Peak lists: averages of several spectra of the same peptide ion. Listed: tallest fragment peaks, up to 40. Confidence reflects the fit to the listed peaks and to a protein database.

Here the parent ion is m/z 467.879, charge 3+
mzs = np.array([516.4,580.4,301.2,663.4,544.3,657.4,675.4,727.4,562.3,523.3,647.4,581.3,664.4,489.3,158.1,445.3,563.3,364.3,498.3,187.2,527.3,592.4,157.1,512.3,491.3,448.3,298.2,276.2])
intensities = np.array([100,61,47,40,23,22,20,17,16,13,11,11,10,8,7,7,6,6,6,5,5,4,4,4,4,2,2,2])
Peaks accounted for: {"y4": 523.3, "y5": 580.4, "y6": 727.4, "y6(2+)": 364.3, "b2": 301.2, "b6": 675.4, "y1-H2O": 157.1, "y1-NH3": 158.1, "b5-H2O": 544.3, "b6-H2O": 657.4, "a6": 647.4, "y5 iso1": 581.3}
Peptide: YHSSSLFGM[Oxidation]NSR [strong]
Chemical formula: C59H88N18O20S | Calculated mass: 1400.6143 Da | Explained intensity: 52% | Order taken from the database: Y1-H2, S3-L6, M9-R12

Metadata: The sample under study is from Zea mays. Fragmentation: HCD. Fragments were measured at unit resolution, so match them within 0.5 m/z.